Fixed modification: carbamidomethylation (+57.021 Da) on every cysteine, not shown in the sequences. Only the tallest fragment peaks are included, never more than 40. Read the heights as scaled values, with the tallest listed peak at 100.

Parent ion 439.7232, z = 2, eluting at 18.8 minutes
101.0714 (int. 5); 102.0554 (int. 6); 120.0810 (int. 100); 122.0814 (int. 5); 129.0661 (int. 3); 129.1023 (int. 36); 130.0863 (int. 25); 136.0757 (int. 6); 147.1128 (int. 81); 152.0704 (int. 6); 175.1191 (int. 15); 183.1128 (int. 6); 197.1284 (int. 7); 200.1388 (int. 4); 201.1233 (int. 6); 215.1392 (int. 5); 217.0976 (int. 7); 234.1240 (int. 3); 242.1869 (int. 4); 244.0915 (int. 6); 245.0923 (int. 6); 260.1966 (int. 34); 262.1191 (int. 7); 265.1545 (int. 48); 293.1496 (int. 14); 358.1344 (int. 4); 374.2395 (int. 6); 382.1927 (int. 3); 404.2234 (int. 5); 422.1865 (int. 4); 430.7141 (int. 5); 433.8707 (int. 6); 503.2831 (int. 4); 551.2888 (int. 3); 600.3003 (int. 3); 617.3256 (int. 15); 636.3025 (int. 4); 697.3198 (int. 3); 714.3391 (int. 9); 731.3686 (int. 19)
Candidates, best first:
1. FNNENIK (99%)
Calculated monoisotopic mass: 877.4294 Da
Explained intensity: 69%
Neutral mass: 877.432 Da
Peak identities:
m/z 147.1128: y1+
m/z 260.1966: y2+
m/z 374.2395: y3+
m/z 503.2831: y4+
m/z 617.3256: y5+
m/z 731.3686: y6+
m/z 262.1191: b2+
m/z 129.1023: y1-H2O+
m/z 130.0863: y1-NH3+
m/z 242.1869: y2-H2O+
m/z 600.3003: y5-NH3+
m/z 714.3391: y6-NH3+
m/z 245.0923: b2-NH3+
m/z 234.1240: a2+
m/z 430.7141: prec-H2O++
m/z 244.0915: int NE
m/z 358.1344: int NNE
m/z 102.0554: immonium E
m/z 120.0810: immonium F

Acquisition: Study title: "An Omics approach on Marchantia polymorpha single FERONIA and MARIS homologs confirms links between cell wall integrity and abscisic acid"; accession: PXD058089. Sampled organism(s): Marchantia polymorpha. Conditions of this sample: run type: fraction series; material: thallus with rhizoids; pooled conditions: Tak-1, Tak-2, Mpfer-1, Mpmri-1; extract: strong cation exchange fractionation; fraction: SCX fraction 6. Cleaved with trypsin. Instrument: Q Exactive Plus; fragmentation: HCD.